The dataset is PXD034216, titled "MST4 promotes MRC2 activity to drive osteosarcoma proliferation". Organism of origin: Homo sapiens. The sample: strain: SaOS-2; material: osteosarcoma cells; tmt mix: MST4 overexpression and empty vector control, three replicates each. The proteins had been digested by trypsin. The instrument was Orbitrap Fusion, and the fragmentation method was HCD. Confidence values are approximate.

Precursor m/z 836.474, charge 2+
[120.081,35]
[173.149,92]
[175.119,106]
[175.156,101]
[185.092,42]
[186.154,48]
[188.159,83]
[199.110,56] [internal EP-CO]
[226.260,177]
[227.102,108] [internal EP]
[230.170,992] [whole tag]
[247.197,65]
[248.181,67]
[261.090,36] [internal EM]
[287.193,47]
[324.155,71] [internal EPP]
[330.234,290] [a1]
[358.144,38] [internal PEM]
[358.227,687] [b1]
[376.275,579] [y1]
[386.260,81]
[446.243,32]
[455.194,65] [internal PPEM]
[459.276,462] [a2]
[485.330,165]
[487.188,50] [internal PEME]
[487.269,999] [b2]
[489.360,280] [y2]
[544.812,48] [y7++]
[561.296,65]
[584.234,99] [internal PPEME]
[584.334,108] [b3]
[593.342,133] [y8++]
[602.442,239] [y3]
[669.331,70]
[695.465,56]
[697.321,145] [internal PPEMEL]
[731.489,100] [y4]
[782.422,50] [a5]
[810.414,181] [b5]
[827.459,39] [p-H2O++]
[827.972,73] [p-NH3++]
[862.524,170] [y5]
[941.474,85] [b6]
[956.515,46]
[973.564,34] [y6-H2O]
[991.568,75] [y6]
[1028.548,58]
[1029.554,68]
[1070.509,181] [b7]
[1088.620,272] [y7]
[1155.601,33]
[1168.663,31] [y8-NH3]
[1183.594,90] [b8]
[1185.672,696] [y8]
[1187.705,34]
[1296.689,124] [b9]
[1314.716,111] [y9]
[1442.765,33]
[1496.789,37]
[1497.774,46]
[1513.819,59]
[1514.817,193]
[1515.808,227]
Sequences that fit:
1. (tmt)-QEPPEMELLK(tmt) [0.99]
Modified residues: a TMT 6/10/11-plex tag on the N-terminus and a TMT 6/10/11-plex tag on K10 | Molecular formula: C69[13C]8H128N14[15N]2O22S | Monoisotopic mass: 1670.9319 Da | Share of listed intensity explained: 78% | Backbone bonds with an ion: 9 of 9 | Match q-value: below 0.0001 | Neutral mass: 1670.933 Da | Residues the ladder does not order: none